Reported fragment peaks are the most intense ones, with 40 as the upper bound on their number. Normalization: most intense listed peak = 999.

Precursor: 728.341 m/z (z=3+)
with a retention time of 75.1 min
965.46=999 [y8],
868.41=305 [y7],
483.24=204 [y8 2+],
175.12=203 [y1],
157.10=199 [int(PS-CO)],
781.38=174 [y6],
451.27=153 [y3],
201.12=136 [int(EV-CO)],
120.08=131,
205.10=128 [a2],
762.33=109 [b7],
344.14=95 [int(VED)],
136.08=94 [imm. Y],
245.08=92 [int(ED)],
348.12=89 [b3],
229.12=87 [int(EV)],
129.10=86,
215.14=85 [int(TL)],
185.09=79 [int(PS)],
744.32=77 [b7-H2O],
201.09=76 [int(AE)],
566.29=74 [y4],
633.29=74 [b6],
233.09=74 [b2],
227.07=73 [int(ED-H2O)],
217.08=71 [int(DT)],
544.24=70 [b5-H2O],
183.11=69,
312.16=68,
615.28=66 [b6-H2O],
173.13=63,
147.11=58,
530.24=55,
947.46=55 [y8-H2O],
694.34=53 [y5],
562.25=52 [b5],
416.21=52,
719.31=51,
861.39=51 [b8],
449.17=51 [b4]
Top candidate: TMDTLAEVEDIPSSQDLYR 0.99
PTMs: none
Calculated mass: 2182.0100 Da
Backbone bonds with an ion: 14 of 18
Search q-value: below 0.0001
Protein's organism: Mus musculus
Measured neutral mass: 2182.001 Da

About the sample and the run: The sample was prepared from Mus musculus. Conditions of this sample: material: male germ cells; fraction: fraction 1. The protein sample was treated with trypsin for digestion. Acquisition: HCD on Q Exactive HF.